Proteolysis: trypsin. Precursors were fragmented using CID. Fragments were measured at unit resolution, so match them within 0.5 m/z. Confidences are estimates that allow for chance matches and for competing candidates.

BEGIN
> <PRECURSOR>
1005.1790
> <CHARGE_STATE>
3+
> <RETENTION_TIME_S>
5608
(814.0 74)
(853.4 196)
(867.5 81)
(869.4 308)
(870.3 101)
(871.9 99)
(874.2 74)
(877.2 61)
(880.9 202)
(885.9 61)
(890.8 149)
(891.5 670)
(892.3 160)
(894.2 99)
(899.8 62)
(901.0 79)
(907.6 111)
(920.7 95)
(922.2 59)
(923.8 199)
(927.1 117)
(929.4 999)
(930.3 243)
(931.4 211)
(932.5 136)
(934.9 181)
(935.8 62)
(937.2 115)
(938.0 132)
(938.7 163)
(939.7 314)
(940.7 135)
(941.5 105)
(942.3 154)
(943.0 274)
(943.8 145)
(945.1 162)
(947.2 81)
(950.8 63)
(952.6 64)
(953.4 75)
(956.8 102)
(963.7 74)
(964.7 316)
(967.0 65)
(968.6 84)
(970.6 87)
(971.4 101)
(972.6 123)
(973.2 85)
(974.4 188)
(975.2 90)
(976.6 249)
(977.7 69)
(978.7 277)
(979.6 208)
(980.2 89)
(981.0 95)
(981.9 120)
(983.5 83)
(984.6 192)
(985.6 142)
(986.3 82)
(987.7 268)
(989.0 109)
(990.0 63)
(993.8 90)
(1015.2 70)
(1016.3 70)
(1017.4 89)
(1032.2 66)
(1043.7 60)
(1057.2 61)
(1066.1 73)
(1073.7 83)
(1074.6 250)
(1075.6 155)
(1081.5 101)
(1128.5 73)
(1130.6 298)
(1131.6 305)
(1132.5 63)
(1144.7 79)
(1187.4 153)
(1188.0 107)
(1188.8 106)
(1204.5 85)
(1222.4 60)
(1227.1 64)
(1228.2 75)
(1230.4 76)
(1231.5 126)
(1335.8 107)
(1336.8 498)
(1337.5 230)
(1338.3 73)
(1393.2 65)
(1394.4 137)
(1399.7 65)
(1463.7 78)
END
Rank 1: VENPNSLLDQSTALLTLWVDREGEN[Deamidated]AK, long shot, 30%; else VENPNSLLDQ[Deamidated]STALLTLWVDREGENAK, long shot, 10%
Precursor neutral mass: 3012.515 Da
Explained peaks, assuming the first:
y_25^3 929.4
y_24^3 891.5
y_20^2 1130.6
y_21^2 1187.4
y_10 1204.5
b_8 867.5
y_25^2 1393.2
y_17^2 952.6